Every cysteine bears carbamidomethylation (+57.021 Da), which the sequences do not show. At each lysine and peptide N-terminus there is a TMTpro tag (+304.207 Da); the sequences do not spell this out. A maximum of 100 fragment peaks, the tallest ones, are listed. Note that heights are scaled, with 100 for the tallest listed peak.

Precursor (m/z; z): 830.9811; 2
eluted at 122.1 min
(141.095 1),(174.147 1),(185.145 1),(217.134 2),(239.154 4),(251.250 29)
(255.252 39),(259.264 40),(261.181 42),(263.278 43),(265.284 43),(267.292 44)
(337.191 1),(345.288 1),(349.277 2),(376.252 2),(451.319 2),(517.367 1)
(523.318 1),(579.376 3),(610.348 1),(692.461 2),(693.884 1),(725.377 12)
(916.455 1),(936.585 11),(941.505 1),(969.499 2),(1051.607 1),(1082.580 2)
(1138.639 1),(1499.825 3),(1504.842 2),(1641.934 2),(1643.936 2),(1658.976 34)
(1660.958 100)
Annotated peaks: {"y1": 451.319, "y2": 579.376, "y3": 692.461, "y5": 936.585, "y6": 1051.607, "y7": 1138.639, "b1": 376.252, "b2": 523.318, "b3": 610.348, "b4": 725.377, "b6": 969.499, "b7": 1082.580, "a6": 941.505, "parent": 1660.958}
Candidate peptides:
* AFSDPFIQK, probability 90%
Modified residues: only the fixed ones | Chemical formula: C66[13C]14H123N13[15N]4O20 | Calculated monoisotopic mass: 1659.9481 Da | Error: -0.3 ppm | Bond coverage: 7 of 8 | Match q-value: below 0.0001 | Observed mass: 1659.948 Da | Order taken from the database: P5-F6

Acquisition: The sample is from Cricetulus griseus. Conditions of this sample: run type: fraction series; strain: CHO-K1 GS; material: cells; extract: tryptic peptides, high pH reversed-phase fraction; fraction: fraction 4. Protein digestion was performed with trypsin. The data come from timsTOF Pro.